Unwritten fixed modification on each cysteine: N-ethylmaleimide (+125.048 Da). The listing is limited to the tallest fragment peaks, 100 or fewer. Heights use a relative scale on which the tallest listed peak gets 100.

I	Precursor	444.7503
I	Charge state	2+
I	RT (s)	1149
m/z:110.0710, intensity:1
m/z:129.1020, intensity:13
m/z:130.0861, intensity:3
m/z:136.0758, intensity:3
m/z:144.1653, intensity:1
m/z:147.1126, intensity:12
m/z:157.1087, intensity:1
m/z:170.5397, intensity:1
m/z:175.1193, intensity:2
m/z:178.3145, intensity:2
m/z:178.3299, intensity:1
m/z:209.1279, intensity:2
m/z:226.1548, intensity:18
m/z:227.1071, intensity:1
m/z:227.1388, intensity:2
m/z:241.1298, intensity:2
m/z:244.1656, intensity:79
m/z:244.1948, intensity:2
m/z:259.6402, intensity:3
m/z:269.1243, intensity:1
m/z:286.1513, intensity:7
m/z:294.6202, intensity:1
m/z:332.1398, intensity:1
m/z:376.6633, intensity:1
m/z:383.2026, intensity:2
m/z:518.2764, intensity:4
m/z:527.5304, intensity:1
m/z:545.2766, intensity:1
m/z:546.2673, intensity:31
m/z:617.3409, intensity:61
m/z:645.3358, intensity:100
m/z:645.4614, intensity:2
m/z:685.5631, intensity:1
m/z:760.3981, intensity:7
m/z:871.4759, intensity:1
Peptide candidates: {"REPYVPK": 0.99}
Elemental formula: C41H65N11O11
Precursor mass error: -0.5 ppm
Intensity explained: 89%
Bond coverage: 5 of 6
Precursor neutral mass: 887.486 Da
Assignments:
645.3358	b5
244.1656	y2
617.3409	a5
546.2673	b4
226.1548	y2-H2O
129.1020	y1-H2O
147.1126	y1
286.1513	b2
136.0758	immonium Y
130.0861	y1-NH3
227.1388	y2-NH3
383.2026	b3
269.1243	b2-NH3

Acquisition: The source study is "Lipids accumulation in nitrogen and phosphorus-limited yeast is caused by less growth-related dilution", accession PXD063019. Organisms in this study: Yarrowia lipolytica and Rhodotorula toruloides. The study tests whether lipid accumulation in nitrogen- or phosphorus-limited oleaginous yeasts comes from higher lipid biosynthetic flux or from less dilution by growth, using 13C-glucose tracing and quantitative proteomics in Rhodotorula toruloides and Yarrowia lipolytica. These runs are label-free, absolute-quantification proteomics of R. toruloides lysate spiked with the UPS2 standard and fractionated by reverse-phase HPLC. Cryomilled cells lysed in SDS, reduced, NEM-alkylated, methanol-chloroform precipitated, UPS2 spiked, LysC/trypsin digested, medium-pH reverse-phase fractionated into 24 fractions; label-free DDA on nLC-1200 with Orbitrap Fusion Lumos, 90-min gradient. Sample details: strain: IFO0880; material: cells; method: label-free data-dependent acquisition, Orbitrap Fusion Lumos. Digestion: trypsin. MS2 fragmentation method: HCD.